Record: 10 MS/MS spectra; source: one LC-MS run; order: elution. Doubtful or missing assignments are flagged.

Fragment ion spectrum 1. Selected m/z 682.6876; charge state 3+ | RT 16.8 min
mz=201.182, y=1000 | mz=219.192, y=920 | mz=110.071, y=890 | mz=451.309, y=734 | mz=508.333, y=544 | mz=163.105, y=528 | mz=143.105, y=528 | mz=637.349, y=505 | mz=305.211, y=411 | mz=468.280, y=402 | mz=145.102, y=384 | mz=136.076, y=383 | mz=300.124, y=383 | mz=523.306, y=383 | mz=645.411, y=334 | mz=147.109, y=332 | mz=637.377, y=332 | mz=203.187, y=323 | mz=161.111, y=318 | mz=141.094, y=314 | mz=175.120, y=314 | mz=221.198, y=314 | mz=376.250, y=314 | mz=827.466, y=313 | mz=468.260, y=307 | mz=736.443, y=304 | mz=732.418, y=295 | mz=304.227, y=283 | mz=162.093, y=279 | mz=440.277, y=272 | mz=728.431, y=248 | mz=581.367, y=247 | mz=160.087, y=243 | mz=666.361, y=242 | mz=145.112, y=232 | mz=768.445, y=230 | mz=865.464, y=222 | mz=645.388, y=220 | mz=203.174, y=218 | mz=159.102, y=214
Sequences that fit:
* (+304.21)-YLFGMQGGQDHGK(+304.21), probable, 90%
Ions assigned:
imm. H	110.071
imm. Y	136.076
whole tag	305.211
a1	440.277
b1	468.280
y2	508.333
b2	581.367
y3	645.388
b3	728.431

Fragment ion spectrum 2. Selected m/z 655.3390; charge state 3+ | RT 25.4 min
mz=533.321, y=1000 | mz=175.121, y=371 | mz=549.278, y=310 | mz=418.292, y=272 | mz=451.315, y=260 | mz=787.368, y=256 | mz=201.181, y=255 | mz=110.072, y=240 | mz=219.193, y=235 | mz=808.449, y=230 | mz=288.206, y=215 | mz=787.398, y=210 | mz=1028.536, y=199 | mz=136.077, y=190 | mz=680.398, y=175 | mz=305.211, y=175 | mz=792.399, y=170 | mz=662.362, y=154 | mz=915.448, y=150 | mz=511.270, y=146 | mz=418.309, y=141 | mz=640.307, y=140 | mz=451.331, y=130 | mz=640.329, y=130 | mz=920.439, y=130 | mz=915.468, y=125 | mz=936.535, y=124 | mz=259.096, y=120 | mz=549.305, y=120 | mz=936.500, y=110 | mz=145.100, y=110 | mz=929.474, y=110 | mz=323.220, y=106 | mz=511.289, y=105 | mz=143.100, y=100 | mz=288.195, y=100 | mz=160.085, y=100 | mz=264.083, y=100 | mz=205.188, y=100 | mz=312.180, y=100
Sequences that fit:
* (+304.21)-LDFQQLQFEAQHR, secure, 99%
Ions assigned:
imm. H	110.072
y1	175.121
whole tag	305.211
y2	312.180
b1	418.292
y4	511.270
b2	533.321
y5	640.307
b3	680.398
y6	787.398
b4	808.449
y7	915.448
b5	936.500
y8	1028.536

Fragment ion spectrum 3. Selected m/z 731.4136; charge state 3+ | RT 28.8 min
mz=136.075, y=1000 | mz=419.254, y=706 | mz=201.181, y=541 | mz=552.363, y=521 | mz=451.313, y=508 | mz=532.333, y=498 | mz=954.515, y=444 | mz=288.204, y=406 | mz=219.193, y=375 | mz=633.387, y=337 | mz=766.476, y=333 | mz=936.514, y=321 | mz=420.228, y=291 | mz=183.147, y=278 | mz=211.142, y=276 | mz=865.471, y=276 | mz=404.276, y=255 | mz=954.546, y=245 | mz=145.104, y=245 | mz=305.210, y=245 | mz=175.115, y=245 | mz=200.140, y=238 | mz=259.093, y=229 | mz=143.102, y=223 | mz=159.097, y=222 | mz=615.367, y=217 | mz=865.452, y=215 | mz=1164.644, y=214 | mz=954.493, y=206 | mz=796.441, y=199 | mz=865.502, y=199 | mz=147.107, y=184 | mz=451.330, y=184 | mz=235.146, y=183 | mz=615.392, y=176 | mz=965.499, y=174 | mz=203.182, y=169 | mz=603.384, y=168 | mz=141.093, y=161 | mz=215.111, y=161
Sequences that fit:
* (+304.21)-NLTYSAPLYVDVTK(+304.21), secure, 99%
Ions assigned:
imm. Y	136.075
PL-CO internal	183.147
PL internal	211.142
whole tag	305.210
b1	419.254
y1	451.313
b2	532.333
y2	552.363
b3-H2O	615.367
b3	633.387
y4	766.476
b4	796.441
b5-H2O	865.471
b6-H2O	936.514
b6	954.515
b8	1164.644

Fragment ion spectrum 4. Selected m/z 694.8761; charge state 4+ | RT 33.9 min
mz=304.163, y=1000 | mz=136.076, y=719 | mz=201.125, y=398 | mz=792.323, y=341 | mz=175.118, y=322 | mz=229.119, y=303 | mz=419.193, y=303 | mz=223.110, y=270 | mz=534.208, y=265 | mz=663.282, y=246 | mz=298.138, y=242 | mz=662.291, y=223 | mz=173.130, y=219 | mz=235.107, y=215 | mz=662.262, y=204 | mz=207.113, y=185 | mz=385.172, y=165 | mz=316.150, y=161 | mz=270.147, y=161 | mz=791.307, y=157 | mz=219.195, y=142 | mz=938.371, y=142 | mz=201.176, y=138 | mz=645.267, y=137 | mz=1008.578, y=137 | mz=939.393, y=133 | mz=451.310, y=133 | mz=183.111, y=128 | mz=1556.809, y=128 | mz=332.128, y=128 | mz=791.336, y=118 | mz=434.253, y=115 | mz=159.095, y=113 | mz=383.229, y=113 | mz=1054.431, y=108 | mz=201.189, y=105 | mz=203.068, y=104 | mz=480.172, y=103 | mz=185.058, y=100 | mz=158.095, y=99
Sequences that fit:
* (+304.21)-EQGFK(+304.21)EDNIVTQTYLNLR, uncertain, 60%
* something else, uncertain, 40%
Ions assigned:
imm. Y	136.076
y1-NH3	158.095
y1	175.118
b1	434.253
b8	1556.809

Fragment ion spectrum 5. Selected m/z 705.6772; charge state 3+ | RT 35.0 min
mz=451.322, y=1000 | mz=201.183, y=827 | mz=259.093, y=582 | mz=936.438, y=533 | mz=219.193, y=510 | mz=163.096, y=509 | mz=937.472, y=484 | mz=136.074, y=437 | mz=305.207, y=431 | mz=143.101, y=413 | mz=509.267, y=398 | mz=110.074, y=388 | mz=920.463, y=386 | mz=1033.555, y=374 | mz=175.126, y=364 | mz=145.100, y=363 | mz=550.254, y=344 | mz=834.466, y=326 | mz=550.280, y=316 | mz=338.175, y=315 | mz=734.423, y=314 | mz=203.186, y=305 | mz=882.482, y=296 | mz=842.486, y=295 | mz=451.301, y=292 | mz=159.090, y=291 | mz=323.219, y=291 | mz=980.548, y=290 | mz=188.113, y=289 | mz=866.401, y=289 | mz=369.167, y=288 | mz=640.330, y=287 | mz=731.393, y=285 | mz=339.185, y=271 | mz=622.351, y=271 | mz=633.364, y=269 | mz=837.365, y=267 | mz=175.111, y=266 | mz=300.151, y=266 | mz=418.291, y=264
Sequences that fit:
* (+304.21)-GM(+15.99)IEDALEVATDPDYR, probable, 90%
Ions assigned:
imm. Y	136.074
b2	509.267
y4	550.254
b3	622.351
y7	837.365
y8	936.438
b6	937.472

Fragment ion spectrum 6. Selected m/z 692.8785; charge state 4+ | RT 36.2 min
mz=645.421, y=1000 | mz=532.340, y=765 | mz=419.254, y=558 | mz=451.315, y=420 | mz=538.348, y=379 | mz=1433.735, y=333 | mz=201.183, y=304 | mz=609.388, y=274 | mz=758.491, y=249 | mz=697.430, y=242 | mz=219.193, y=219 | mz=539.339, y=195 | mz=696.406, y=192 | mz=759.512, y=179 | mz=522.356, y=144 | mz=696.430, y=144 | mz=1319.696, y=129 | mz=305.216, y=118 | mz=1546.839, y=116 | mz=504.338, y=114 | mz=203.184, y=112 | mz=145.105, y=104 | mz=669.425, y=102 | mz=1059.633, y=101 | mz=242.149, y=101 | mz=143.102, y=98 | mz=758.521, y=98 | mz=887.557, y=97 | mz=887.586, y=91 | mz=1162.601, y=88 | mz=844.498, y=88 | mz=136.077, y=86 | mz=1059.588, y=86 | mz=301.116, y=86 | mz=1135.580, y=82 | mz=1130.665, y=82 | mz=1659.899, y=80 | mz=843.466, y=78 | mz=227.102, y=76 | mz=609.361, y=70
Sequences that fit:
* (+304.21)-AYDRNPNLANLLVDPEFAK(+304.21), probable, 90%
Ions assigned:
imm. Y	136.077
y1	451.315
y2	522.356
y3	669.425
b7	1135.580
b9	1319.696
b10	1433.735
b11	1546.839
b12	1659.899

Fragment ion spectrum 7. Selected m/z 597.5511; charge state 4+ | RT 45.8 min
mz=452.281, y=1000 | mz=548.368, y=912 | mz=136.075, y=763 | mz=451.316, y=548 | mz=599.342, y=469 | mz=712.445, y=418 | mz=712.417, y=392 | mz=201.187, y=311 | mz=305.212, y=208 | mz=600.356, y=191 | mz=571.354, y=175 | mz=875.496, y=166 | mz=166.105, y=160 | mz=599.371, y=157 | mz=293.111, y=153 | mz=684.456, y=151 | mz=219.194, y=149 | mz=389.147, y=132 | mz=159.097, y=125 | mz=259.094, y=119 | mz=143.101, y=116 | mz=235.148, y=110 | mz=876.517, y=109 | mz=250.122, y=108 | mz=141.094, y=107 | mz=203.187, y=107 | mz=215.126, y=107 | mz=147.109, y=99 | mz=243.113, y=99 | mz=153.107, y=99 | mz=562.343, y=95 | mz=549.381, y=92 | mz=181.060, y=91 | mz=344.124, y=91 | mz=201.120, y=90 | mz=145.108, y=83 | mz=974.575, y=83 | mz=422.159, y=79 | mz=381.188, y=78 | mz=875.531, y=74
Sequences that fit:
* (+304.21)-FFIYVQNYEESDPK(+304.21), secure, 99%
Ions assigned:
imm. Y	136.075
EE internal	259.094
YE internal	293.111
whole tag	305.212
YEE internal	422.159
y1	451.316
b1	452.281
y2	548.368
a2	571.354
b2	599.342
b3	712.445
b4	875.496
b5	974.575

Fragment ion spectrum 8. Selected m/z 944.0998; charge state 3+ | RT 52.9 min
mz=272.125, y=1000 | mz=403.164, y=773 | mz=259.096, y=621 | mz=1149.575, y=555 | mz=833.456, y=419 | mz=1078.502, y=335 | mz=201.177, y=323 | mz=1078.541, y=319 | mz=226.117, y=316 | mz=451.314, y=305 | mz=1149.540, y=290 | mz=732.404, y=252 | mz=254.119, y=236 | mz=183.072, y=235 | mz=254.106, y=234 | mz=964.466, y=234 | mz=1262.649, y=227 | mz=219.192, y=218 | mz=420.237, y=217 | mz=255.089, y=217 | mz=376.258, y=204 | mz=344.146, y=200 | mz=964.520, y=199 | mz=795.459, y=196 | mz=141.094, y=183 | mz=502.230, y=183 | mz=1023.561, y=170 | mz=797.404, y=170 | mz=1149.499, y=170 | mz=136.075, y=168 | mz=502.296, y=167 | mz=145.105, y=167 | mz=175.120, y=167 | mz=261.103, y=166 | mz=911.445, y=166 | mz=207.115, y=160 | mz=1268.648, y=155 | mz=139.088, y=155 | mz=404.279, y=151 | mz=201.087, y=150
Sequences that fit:
* (+42.01)-ASAMVEDTSFEDDQLANMTTEDIVR, probable, 90%
Ions assigned:
y1	175.120
b2	201.087
b3	272.125
VED internal	344.146
b4	403.164
b5	502.230
y4	502.296
y8	964.466
y9	1078.502
y10	1149.540
y11	1262.649

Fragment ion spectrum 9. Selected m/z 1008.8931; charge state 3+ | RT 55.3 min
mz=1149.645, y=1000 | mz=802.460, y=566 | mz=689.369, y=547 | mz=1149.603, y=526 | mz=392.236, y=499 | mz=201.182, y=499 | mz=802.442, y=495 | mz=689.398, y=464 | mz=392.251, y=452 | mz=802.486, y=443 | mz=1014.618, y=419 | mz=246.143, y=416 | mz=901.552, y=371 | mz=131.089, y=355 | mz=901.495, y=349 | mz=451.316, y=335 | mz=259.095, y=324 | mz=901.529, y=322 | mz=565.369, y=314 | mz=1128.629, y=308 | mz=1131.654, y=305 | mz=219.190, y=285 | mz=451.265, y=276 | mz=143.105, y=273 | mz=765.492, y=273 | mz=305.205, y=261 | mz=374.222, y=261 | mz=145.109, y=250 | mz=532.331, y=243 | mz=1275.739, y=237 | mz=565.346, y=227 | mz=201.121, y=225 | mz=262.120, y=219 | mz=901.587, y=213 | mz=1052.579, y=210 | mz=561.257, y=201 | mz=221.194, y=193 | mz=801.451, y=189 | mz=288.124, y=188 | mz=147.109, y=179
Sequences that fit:
* (+304.21)-SPAELVLNFADLDSVPSEASLNK(+304.21), secure, 99%
Ions assigned:
b1	392.251
y1	451.316
a3	532.331
y2	565.369
b4	689.369
y4	765.492
b5	802.460
b6	901.529
b7	1014.618
y7	1052.579
y8	1149.645
b9	1275.739

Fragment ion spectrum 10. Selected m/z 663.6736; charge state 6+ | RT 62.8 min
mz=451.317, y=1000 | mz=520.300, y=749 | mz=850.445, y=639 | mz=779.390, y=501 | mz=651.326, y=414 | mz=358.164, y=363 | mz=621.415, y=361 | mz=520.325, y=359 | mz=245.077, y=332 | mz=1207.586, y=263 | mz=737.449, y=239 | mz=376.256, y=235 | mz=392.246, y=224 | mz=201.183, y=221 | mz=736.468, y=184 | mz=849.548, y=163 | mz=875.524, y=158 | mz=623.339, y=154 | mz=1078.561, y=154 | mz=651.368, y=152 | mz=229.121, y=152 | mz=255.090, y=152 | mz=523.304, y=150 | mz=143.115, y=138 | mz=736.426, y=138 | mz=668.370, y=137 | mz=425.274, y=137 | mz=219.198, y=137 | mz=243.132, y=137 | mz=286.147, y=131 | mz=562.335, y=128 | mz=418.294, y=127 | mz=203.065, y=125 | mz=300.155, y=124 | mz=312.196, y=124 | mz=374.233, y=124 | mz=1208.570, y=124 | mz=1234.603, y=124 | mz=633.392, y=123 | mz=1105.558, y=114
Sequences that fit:
* (+304.21)-SAGMQAIDEIVPTLLHALEDDETSDTALDGLK(+304.21), probable, 90%
Ions assigned:
SD internal	203.065
EI internal	243.132
DE internal	245.077
AID internal	300.155
IDE internal	358.164
b1	392.246
y5++	425.274
y1	451.317
b3	520.300
PTLLH internal	562.335
y3	621.415
b5	779.390
y5	849.548
b6	850.445
b8	1078.561
b9	1207.586

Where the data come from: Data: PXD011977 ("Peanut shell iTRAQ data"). The sample is from Arachis hypogaea. The sample: run type: fraction series; material: shell; extract: high-pH reversed-phase peptide fraction; itraq channels: mixed treatment conditions. The peptides come from proteins digested with trypsin. Spectra were acquired on TripleTOF 5600.